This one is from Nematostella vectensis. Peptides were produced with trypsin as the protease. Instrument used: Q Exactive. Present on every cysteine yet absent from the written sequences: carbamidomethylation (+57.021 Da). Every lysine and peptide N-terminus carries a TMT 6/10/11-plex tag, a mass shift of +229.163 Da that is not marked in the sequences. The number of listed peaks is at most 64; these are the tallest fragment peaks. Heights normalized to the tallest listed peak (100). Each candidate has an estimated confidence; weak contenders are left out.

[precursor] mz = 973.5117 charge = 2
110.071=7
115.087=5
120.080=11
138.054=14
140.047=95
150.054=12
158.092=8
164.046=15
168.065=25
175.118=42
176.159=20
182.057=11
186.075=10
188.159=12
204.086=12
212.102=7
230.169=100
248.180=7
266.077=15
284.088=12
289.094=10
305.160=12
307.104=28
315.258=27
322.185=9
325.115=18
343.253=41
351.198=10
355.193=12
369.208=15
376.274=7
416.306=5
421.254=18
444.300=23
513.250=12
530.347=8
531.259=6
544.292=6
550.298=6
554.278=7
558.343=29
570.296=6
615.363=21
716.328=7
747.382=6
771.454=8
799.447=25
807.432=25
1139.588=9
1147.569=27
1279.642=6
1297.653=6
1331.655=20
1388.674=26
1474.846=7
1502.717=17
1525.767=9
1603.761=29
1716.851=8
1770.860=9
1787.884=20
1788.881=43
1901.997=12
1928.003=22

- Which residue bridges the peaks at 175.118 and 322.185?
  Difference 147.067, in line with phenylalanine (F) (residue mass 147.068).

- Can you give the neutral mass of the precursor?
  Result 1945.009 Da; calc: (m/z − 1.00728) × 2.

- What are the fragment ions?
  175.118 y1, 322.185 y2, 421.254 y3, 550.298 y4, 807.432 y7, 1147.569 y10, 1331.655 y12, 1388.674 y13, 1502.717 y14, 1603.761 y15, 343.253 b1, 444.300 b2, 558.343 b3, 615.363 b4, 799.447 b6, 1139.588 b9, 1297.653 b11, 1525.767 b13, 158.092 y1-NH3, 305.160 y2-NH3, 1279.642 b11-H2O, 315.258 a1, 416.306 a2, 530.347 a3, 771.454 a6, 212.102 PN internal, 120.080 Imm-F, 230.169 tag ion

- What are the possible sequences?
  LTNGPSPNEGTVEVFR (confidence 99%)

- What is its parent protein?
  Deleted in malignant brain tumors 1 protein-like (NEMVEDRAFT_v1g199744, A7RNK2), residues 439 to 454 (shared; other genes: 1).

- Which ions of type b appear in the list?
  b1, b2, b3, b4, b6, b9, b11 and b13.

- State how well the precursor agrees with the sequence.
  Since the calculated m/z is 973.5127, the error works out to -1.0 ppm.

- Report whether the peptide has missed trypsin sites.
  Count: 0.